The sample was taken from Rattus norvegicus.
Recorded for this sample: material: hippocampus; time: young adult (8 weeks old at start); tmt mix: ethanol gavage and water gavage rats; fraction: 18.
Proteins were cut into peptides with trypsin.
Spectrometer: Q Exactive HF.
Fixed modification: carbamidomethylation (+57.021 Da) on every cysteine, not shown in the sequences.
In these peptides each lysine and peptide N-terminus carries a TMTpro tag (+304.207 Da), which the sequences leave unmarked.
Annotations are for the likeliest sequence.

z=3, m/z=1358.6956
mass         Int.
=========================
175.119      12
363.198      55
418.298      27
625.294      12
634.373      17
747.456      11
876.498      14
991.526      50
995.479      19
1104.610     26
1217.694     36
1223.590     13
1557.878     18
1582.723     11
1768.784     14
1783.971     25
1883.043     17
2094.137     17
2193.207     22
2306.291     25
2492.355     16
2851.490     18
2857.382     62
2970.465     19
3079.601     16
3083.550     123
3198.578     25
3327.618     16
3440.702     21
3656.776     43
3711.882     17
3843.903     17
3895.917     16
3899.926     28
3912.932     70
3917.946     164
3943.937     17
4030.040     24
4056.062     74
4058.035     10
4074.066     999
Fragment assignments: 175.119 y1, 363.198 y3, 418.298 b1, 625.294 y5, 634.373 b3, 747.456 b4, 876.498 b5, 991.526 b6, 995.479 y8, 1104.610 b7, 1217.694 b8, 1223.590 y10, 1557.878 b11, 1582.723 y13, 1768.784 y15, 1783.971 b13, 1883.043 b14, 2094.137 b16, 2193.207 b17, 2306.291 b18, 2492.355 b20, 2851.490 b23, 2857.382 y25, 2970.465 y26, 3079.601 b25, 3083.550 y27, 3198.578 y28, 3327.618 y29, 3440.702 y30, 3656.776 y32, 3711.882 b30, 3899.926 b32, 4074.066 prec
Likeliest peptide: LSELEDLLPSRPEVPNVIGETEEVELQEFDSTR
P(correct): 99%
Other candidates: none found
Modifications: only the fixed ones; Elemental formula: C171[13C]7H286N42[15N]2O64; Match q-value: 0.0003; From protein: DnaJ homolog subfamily A member 2 (Dnaja2, O35824); Residues: 348-380; Species: Rattus norvegicus; Precursor neutral mass: 4073.065 Da; Stretches of unproven order: S2-E3, P9-R11, P12-E13, P15-N16, G19-E20, T21-E23, V24-E25, L26-E28, F29-D30, S31-T32